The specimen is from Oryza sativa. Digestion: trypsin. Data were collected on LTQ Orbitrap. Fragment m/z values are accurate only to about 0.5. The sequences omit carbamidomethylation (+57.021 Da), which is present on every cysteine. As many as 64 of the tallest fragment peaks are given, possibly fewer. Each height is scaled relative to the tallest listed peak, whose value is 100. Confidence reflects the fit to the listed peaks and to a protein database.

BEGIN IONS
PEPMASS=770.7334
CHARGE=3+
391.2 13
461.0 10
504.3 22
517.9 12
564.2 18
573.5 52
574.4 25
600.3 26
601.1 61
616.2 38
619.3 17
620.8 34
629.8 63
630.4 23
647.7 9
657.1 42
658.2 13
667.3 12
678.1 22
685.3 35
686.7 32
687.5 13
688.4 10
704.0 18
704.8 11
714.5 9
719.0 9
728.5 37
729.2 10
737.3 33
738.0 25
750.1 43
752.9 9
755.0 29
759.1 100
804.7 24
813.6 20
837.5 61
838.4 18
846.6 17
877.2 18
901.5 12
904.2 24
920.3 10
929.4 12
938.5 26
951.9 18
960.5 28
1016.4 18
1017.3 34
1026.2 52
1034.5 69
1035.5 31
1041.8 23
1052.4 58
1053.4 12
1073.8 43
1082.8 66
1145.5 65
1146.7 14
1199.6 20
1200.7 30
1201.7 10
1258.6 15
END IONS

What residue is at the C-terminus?
Lysine (K).

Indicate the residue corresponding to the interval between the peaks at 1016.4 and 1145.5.
It works out to 129.1, which fits glutamate (E) (residue mass 129.0).

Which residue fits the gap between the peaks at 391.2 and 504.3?
It works out to 113.1, which fits leucine or isoleucine (L/I) (residue mass 113.1).

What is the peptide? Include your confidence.
FITHSVPFSEINTAFDLMLK, 0.99

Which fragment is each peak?
391.2 (y3) | 504.3 (y4) | 573.5 (b10(2+)) | 619.3 (y5) | 629.8 (b11(2+)) | 647.7 (y11(2+)) | 667.3 (b6-18) | 685.3 (b6) | 686.7 (b12(2+)) | 728.5 (b13-18(2+)) | 737.3 (b13(2+)) | 813.6 (y14(2+)) | 837.5 (y7) | 838.4 (y7 13C) | 846.6 (b15(2+)) | 904.2 (b16(2+)) | 929.4 (b8) | 938.5 (y8) | 960.5 (b17(2+)) | 1016.4 (b9) | 1026.2 (b18(2+)) | 1052.4 (y9) | 1053.4 (y9 13C) | 1082.8 (b19(2+)) | 1145.5 (b10) | 1146.7 (b10 13C) | 1258.6 (b11)

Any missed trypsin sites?
It has none.

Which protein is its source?
Alcohol dehydrogenase 2 (ADH2, Q0ITW7), residues 348 to 367 (not unique: other genes encoding it, 2).

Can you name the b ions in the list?
b6, b8, b9, b10, b11, b12, b13, b15, b16, b17, b18 and b19.

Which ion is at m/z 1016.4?
The m/z 1016.4 peak is b9, meaning the first 9 residues (FITHSVPFS), charge 1+.